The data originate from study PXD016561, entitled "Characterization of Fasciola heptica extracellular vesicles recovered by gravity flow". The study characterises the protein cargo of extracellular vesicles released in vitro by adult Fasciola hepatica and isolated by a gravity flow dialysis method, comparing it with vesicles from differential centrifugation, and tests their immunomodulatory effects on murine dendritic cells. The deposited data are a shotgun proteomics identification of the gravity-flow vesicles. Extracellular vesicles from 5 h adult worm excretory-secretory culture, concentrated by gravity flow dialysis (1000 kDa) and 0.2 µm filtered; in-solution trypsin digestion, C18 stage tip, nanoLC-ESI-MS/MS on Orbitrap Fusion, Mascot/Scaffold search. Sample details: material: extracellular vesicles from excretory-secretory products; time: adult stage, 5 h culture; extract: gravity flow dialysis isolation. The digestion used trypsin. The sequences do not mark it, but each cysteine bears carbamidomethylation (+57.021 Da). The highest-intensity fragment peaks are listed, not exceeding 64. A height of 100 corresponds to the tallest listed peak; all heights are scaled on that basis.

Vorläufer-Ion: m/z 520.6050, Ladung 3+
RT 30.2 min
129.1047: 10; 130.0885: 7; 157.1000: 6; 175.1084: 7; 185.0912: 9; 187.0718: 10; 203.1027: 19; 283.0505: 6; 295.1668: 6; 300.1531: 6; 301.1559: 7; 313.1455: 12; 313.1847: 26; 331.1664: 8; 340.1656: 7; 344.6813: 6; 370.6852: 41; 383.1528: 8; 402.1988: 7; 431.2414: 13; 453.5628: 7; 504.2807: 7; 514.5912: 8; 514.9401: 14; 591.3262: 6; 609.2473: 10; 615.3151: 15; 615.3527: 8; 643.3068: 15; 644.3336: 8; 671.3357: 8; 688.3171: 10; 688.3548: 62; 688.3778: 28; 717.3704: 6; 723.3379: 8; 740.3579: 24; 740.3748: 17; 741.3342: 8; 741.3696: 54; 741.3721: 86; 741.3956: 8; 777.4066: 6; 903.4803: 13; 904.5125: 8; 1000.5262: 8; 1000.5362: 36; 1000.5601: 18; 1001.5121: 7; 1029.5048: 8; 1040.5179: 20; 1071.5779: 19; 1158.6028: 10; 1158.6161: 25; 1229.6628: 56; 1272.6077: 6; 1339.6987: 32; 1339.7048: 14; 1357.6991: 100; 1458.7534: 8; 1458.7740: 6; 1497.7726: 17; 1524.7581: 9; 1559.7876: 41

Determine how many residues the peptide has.
The peptide is 15 residues long.

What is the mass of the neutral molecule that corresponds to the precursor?
1558.793 Da, the result of (m/z minus 1.00728) times 3.

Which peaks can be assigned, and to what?
* 504.2807 = y4
* 688.3548 = y6
* 344.6813 = y6++
* 903.4803 = y8
* 1000.5362 = y9
* 1071.5779 = y10
* 1158.6161 = y11
* 1229.6628 = y12
* 1357.6991 = y13
* 1458.7534 = y14
* 203.1027 = b2
* 331.1664 = b3
* 402.1988 = b4
* 671.3357 = y6-NH3
* 1339.6987 = y13-H2O
* 185.0912 = b2-H2O
* 313.1455 = b3-H2O
* 175.1084 = a2
* 514.9401 = p-NH3+++
* 313.1847 = int(PSK)

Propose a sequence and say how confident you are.
TTQASAPSKPSLSER
How sure: near certain

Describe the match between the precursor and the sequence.
The expected m/z is 520.6056, making the error -1.2 ppm.

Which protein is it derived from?
Eukaryotic translation initiation factor 3 subunit J (D915_005523, A0A4E0RS78), residues 45 to 59.

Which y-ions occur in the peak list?
y4, y6, y8, y9, y10, y11, y12, y13 and y14.